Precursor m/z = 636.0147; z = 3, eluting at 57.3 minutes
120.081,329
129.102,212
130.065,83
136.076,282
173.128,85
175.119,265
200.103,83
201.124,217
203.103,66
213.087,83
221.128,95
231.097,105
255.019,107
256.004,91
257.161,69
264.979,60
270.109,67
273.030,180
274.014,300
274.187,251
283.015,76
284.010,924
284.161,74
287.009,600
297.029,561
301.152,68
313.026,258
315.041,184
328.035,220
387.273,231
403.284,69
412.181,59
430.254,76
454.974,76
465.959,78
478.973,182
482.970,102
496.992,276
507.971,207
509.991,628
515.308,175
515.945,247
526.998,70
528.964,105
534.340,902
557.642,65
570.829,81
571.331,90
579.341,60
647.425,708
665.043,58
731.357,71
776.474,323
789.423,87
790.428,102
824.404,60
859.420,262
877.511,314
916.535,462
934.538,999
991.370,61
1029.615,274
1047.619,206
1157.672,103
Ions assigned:
  175.119 y1+
  274.187 y2+
  387.273 y3+
  534.340 y4+
  647.425 y5+
  776.474 y6+
  877.511 y7+
  934.538 y8+
  1047.619 y9+
  201.124 b2+
  731.357 b7+
  859.420 b8+
  257.161 y2-NH3+
  430.254 y7-H2O++
  916.535 y8-H2O+
  1029.615 y9-H2O+
  515.308 y9-H2O++
  1157.672 y10-H2O+
  579.341 y10-H2O++
  284.161 b3-H2O+
  173.128 a2+
  200.103 internal AQ
  203.103 internal TE-CO
  213.087 internal TE-H2O
  231.097 internal TE
  301.152 internal QTA
  120.081 immonium F
Match: LSTEQTAQLGTELFIVR
Est. probability: 0.99
Close rivals: -
Mods: none
Precursor mass error: +0.8 ppm
Cleavages seen: 11 of 16
Taxon: Homo sapiens
Neutral mass: 1905.022 Da

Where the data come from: Biological source: Homo sapiens. Proteins were proteolysed with trypsin. Frag. method: HCD.